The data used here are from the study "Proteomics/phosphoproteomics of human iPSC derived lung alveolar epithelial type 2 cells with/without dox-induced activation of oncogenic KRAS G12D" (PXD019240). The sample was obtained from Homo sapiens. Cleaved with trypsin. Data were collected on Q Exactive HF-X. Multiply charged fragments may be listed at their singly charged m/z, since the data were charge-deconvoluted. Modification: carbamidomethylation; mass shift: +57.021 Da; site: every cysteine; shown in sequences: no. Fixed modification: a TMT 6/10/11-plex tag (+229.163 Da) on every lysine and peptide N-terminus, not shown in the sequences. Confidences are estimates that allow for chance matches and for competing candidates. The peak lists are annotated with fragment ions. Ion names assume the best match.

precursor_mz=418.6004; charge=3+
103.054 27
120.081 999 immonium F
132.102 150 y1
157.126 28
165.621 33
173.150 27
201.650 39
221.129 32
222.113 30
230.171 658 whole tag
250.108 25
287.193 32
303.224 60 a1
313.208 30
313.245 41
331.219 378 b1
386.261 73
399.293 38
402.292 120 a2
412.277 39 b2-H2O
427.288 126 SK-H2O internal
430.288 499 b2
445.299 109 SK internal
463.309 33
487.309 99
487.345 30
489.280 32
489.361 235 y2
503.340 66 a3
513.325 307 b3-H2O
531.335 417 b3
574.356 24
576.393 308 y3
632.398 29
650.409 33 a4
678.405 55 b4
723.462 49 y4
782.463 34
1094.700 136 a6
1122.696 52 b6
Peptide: TVTFSKL (99%)
PTMs: only the fixed ones; Theoretical neutral mass: 1252.7797 Da; Precursor error: -0.2 ppm; Bond coverage: 6 of 6; Organism: Homo sapiens; Neutral mass: 1252.779 Da; Stretches of unproven order: none